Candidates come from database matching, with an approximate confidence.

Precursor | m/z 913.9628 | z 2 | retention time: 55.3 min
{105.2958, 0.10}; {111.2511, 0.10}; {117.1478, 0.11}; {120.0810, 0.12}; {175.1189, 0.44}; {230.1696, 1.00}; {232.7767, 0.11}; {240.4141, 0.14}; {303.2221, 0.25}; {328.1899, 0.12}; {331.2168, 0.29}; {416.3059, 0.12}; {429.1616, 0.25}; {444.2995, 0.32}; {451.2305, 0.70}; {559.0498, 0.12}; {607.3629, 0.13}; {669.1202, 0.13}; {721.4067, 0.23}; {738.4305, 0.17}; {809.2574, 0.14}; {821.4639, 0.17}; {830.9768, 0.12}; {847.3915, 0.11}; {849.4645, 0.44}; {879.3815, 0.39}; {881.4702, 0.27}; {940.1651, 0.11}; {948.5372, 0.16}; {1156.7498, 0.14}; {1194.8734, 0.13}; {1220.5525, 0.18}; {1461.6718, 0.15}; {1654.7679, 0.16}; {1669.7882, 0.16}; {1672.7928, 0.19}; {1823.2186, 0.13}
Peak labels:
* 175.1189 = y1
* 451.2305 = y3
* 879.3815 = y7
* 1220.5525 = y10
* 331.2168 = b1
* 444.2995 = b2
* 607.3629 = b3
* 721.4067 = b4
* 849.4645 = b5
* 948.5372 = b6
* 303.2221 = a1
* 416.3059 = a2
* 429.1616 = int PSED
* 120.0810 = imm F
* 230.1696 = intact tag
Potential peptides:
1. (+229.16)-TLYNQVPSEDFER (confident, 99%)
Chemical formula: C78[13C]4H124N19[15N]O27
Calculated mass: 1825.9049 Da
Share of listed intensity explained: 62%
Backbone bonds with an ion: 8 of 12
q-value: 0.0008
Taxon: Oryctolagus cuniculus
Neutral mass: 1825.911 Da

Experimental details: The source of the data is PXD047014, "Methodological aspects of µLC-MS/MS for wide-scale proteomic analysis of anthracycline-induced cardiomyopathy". Organism of origin: Oryctolagus cuniculus. The study tests whether microflow LC-MS/MS can replace nanoflow LC-MS/MS for deep TMT-based proteomics, applied to rabbit left ventricular myocardium from severe daunorubicin-induced cardiomyopathy. Three daunorubicin-treated and three saline control rabbits were TMT-labelled, pooled, and analysed after 1D or 2D (high-pH fractionation) separation. For digestion, trypsin was used. Instrument and fragmentation method: Q Exactive, HCD.